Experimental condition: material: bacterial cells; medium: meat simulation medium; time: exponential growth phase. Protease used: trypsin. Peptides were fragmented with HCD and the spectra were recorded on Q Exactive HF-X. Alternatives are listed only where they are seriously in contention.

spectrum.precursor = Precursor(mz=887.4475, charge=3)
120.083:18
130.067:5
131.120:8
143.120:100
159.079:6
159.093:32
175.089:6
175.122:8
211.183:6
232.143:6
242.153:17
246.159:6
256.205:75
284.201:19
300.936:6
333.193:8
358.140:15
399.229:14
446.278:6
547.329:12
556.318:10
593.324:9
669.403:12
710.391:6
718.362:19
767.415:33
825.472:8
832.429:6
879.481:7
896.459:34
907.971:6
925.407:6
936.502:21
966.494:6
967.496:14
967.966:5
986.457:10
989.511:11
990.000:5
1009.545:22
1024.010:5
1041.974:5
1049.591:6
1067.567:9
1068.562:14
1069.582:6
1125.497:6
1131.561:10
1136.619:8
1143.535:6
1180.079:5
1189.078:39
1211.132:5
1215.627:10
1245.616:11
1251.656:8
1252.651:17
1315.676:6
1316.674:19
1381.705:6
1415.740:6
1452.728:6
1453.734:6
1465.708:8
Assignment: [Carbamidomethyl]-IIDSQLSEHQAEGWLEGYTLTGR (prob. 0.80) or other (prob. 0.20)
Measured neutral mass: 2659.321 Da
Peak identities: 175.12 is y1 | 232.14 is y2 | 333.19 is y3 | 446.28 is y4 | 547.33 is y5 | 710.39 is y6 | 767.42 is y7 | 896.46 is y8 | 1009.55 is y9 | 1252.65 is y11 | 1381.71 is y12 | 1452.73 is y13 | 1024.01 is y18++ | 1131.56 is y20++ | 1189.08 is y21++ | 1245.62 is y22++ | 284.20 is b2 | 399.23 is b3 | 1465.71 is b13 | 718.36 is y13-NH3++ | 143.12 is a1 | 256.21 is a2 | 159.08 is int. TG | 242.15 is int. QL | 159.09 is imm. W | 1453.73 is y13 isotope